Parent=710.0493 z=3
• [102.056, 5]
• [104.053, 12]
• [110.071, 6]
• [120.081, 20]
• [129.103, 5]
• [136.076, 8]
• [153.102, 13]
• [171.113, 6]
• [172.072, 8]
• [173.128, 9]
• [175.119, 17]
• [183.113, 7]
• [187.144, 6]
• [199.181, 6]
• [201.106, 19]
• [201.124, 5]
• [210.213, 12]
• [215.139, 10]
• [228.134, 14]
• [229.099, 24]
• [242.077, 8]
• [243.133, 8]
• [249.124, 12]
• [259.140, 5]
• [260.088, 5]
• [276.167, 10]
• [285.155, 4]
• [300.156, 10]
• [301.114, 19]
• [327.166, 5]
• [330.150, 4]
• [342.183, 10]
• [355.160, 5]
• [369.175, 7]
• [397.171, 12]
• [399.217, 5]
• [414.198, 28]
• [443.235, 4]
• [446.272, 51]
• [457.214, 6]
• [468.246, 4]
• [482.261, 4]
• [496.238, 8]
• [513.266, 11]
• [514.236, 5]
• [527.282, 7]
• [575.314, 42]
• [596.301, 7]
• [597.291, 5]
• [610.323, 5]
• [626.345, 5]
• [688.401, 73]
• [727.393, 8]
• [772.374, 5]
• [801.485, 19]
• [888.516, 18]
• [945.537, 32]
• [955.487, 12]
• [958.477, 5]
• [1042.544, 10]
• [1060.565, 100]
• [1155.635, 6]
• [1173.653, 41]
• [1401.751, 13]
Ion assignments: 175.119 -> y1 | 276.167 -> y2 | 446.272 -> y4 | 575.314 -> y5 | 688.401 -> y6 | 801.485 -> y7 | 888.516 -> y8 | 945.537 -> y9 | 1060.565 -> y10 | 1173.653 -> y11 | 1401.751 -> y13 | 228.134 -> b2 | 285.155 -> b3 | 414.198 -> b4 | 527.282 -> b5 | 626.345 -> b6 | 727.393 -> b7 | 955.487 -> b9 | 259.140 -> y2-NH3 | 1042.544 -> y10-H2O | 1155.635 -> y11-H2O | 397.171 -> b4-NH3 | 171.113 -> internal GI | 172.072 -> internal NG | 173.128 -> internal VT-CO | 183.113 -> internal VT-H2O | 187.144 -> internal IT-CO | 201.106 -> internal PM-CO | 201.124 -> internal VT | 215.139 -> internal IT | 229.099 -> internal PM | 242.077 -> internal N[+0.9840]GS-H2O | 243.133 -> internal EI | 260.088 -> internal N[+0.9840]GS | 300.156 -> internal GEI | 301.114 -> internal NGE | 330.150 -> internal TPM | 342.183 -> internal PML | 443.235 -> internal TPML | 457.214 -> internal PMLN[+0.9840] | 514.236 -> internal PMLN[+0.9840]G | 102.056 -> immonium E | 104.053 -> immonium M
Putative IDs:
1) INGEIVTPMLN[+0.9840]GSILEGITR	near certain
Formula: C92H158N24O31S | Error: +0.7 ppm | Cleavages seen: 16 of 19 | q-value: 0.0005 | From protein: Branched-chain-amino-acid aminotransferase 2 (ilvK, P39576) | Species: Bacillus subtilis | Observed mass: 2127.126 Da | Order not fixed by the main ion series: I1-N2, P8-M9, G17-I18

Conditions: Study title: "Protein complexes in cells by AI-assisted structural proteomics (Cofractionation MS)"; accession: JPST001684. In terms of species, the sample is from Bacillus subtilis subsp. subtilis str. 168. Conditions of this sample: strain: 168. Enzyme used for proteolysis: trypsin. Data acquired on Q Exactive.